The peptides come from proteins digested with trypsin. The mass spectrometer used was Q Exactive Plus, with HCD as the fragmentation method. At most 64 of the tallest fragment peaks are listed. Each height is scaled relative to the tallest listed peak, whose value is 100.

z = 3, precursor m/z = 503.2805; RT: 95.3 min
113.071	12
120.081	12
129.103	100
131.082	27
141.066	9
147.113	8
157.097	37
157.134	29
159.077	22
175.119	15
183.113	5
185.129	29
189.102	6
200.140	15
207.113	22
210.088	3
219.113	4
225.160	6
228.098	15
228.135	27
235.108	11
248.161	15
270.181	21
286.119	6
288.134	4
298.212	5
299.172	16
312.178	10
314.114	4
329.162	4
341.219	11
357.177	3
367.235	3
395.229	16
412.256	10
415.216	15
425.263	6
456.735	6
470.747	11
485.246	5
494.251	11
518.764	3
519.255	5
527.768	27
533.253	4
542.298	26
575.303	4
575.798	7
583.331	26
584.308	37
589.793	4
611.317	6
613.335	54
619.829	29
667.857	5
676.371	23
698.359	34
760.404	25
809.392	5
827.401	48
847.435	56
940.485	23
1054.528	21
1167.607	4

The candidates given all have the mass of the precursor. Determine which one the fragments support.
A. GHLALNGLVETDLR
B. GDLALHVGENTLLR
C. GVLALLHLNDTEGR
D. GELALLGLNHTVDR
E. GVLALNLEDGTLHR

Result: E, GVLALNLEDGTLHR. A count of matched b and y ions gives 1 for A, 2 for B, 10 for C, 1 for D and 17 for E.

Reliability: secure, 99%
Matched peaks: a2 at 129.103, b2 at 157.097, internal-LA-CO at 157.134, y1 at 175.119, internal-LA at 185.129, internal-LN-CO at 200.140, internal-LN at 228.135, b3 at 270.181, internal-LAL at 298.212, internal-ALN at 299.172, y2 at 312.178, b4 at 341.219, internal-NLE at 357.177, internal-LALN at 412.256, y3 at 425.263, y8++ at 470.747, y9-H2O++ at 518.764, y9-NH3++ at 519.255, y9++ at 527.768, y10-H2O++ at 575.303, y10-NH3++ at 575.798, y5 at 583.331, y10++ at 584.308, y11-NH3++ at 611.317, y11++ at 619.829, y12-NH3++ at 667.857, y12++ at 676.371, y6 at 698.359, y7-H2O at 809.392, y7 at 827.401, y8 at 940.485, y9 at 1054.528, y10 at 1167.607
Apparently also in the isolation window: GTSFAFFTK (2+, m/z 503.26): y1 at 147.113, b2 at 159.077, y2 at 248.161, y3 at 395.229, y4 at 542.298, y5 at 613.335, y6 at 760.404, y7 at 847.435